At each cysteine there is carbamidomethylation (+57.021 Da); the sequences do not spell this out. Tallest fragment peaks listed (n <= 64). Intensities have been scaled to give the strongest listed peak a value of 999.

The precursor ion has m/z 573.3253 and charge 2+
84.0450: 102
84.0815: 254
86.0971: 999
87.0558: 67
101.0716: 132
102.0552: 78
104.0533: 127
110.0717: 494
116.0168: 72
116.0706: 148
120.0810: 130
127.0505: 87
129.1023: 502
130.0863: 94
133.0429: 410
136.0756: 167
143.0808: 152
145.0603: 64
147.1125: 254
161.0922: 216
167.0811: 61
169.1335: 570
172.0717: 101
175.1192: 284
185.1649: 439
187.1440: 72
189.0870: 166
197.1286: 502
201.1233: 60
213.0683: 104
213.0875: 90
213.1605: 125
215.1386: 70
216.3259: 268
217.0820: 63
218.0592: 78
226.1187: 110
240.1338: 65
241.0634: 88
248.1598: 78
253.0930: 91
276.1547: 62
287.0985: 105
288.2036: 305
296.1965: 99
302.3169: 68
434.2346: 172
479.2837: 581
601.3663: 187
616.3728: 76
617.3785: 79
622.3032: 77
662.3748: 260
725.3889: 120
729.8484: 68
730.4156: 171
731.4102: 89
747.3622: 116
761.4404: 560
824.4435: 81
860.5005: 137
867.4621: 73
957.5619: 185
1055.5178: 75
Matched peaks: y1 +K = 147.11, y2 +E = 276.15, y6 = 662.37, y7 +V = 761.44, y8 +V = 860.50, y9 +P = 957.56, y9^2 = 479.28, b2 +ST = 189.09, y1-H2O = 129.10, y1-NH3 = 130.09, a2 = 161.09, int PVV = 296.20, immonium E-H2O = 84.05, immonium K-NH3 = 84.08, immonium L/I = 86.10, immonium E = 102.06
Putative peptide: STPVVSSVLEK 0.99
Chemical formula: C50H88N12O18 | Theoretical neutral mass: 1144.6340 Da | Mass error: +1.8 ppm | Matched intensity: 39% | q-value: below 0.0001 | Neutral mass: 1144.636 Da

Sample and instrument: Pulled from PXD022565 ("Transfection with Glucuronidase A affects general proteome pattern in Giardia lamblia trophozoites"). Sampled organism(s): Giardia duodenalis assemblage B. Trophozoite pellets lysed in 8 M urea, reduced, alkylated, acetone precipitated, trypsin digested; 500 ng injected in triplicate on EASY-nLC 1000 C18 60 min gradient, Q Exactive HF, top-15 data-dependent acquisition. Experimental condition: strain: WBC6; material: trophozoites; genotype: wild type (untransfected); medium: modified TYI-S-33. Digestion was done with trypsin. Fragmentation: HCD; instrument: Q Exactive HF.